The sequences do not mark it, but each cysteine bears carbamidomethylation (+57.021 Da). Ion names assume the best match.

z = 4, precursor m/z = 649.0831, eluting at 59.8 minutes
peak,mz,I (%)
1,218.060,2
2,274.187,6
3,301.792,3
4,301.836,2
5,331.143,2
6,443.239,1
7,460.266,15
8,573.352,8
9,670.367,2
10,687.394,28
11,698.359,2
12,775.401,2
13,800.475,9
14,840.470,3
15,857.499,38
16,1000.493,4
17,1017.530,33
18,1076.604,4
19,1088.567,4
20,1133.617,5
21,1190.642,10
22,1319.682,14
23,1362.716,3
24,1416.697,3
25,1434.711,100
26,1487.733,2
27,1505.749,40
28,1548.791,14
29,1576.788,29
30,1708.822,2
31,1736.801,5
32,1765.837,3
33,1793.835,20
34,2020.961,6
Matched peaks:
218.060  CG internal
274.187  y2
331.143  CGL internal
443.239  y3-NH3
460.266  y3
573.352  y4
670.367  y5-NH3
687.394  y5
800.475  y6
840.470  y7-NH3
857.499  y7
1000.493  y8-NH3
1017.530  y8
1076.604  b9
1088.567  y9
1133.617  b10
1190.642  b11
1319.682  b12
1416.697  b13-H2O
1434.711  b13
1487.733  b14-H2O
1505.749  b14
1548.791  a15
1576.788  b15
1708.822  a16
1736.801  b16
1765.837  a17
1793.835  b17
2020.961  b19
Shortlist:
1) RVYRPYGLAGGEDAACGLNLWVR [99%]
Modifications: only the fixed ones | Elemental formula: C115H177N35O32S | Intensity explained: 97% | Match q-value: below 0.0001 | Observed mass: 2592.303 Da | Order taken from the database: R1-A9, V22-R23

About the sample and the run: Sample from Sordaria macrospora. Conditions of this sample: strain: R19027 (wild type); genotype: wild type; genome: PRJNA391581; material: mycelium; time: 7 days; medium: BMM liquid medium; method: trypsin digestion, pH 8. The digestion used trypsin.